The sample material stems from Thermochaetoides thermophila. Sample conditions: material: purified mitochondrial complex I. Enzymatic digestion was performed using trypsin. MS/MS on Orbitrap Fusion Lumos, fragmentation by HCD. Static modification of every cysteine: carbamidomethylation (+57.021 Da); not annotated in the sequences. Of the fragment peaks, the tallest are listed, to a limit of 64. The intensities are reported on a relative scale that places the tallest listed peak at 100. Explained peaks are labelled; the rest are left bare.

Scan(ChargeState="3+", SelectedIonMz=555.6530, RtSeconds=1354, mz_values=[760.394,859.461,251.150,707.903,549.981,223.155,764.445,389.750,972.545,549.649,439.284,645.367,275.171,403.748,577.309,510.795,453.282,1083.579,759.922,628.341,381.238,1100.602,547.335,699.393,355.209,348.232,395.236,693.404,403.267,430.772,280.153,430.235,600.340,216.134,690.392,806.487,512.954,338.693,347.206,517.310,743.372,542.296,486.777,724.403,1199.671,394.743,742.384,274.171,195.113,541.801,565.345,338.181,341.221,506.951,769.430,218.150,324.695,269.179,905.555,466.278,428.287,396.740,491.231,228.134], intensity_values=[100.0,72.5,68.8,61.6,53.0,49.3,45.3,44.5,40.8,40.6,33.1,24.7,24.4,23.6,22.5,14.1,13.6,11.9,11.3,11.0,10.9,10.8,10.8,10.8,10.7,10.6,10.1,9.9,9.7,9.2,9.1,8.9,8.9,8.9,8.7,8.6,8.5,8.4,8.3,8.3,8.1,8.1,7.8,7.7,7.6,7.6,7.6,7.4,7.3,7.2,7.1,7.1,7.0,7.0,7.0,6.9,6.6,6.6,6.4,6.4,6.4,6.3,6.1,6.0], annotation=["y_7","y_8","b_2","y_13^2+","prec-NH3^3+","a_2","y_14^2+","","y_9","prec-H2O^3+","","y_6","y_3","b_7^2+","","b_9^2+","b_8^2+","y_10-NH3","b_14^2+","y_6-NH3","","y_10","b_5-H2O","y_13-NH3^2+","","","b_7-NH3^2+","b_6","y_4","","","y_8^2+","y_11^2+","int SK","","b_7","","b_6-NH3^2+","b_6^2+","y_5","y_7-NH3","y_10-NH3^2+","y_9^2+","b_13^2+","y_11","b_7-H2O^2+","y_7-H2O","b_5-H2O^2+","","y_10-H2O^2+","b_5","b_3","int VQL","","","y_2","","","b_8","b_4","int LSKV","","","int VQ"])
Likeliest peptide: HLSKVQLVDQNKGAK, probability 99%
PTMs: none
Formula: C72H125N23O22
Calculated monoisotopic mass: 1663.9370 Da
Backbone bonds with an ion: 14 of 14
Taxon: Chaetomium thermophilum